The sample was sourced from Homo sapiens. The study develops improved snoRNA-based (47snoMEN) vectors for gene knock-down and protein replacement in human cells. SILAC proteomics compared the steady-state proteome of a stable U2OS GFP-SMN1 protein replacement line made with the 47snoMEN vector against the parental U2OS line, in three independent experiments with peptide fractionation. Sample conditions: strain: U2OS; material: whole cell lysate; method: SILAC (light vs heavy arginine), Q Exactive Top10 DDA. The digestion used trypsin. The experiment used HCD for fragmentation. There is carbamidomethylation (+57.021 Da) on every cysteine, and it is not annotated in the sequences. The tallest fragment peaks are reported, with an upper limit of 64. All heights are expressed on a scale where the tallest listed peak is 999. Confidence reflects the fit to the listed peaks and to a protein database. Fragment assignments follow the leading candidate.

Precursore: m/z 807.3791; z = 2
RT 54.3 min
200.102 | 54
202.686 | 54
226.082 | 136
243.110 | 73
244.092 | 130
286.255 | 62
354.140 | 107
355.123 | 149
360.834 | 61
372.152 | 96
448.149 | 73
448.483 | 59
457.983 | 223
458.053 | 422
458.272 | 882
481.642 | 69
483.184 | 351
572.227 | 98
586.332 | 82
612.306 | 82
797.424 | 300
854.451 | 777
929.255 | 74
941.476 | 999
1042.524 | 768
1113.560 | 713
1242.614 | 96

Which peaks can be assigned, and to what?
458.272 is y4, 586.332 is y5 +Q, 797.424 is y7 +PN, 854.451 is y8 +G, 941.476 is y9 +S, 1042.524 is y10 +T, 1113.560 is y11 +A, 1242.614 is y12 +Q(deam), 244.092 is b2 +EN, 372.152 is b3 +Q, 572.227 is b5 +Q(deam)A, 226.082 is b2-18, 354.140 is b3-18, 355.123 is b3-17, 483.184 is b4-18, 243.110 is int. NQ

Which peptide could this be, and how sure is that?
ENQQ(deam)ATSGPNQPSVR - 98%

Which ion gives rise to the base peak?
Identity of m/z 941.476: y9 - the last 9 residues (SGPNQPSVR), charge 1+.

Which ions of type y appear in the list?
y4, y5, y7, y8, y9, y10, y11 and y12.

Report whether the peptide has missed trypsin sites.
Count: 0.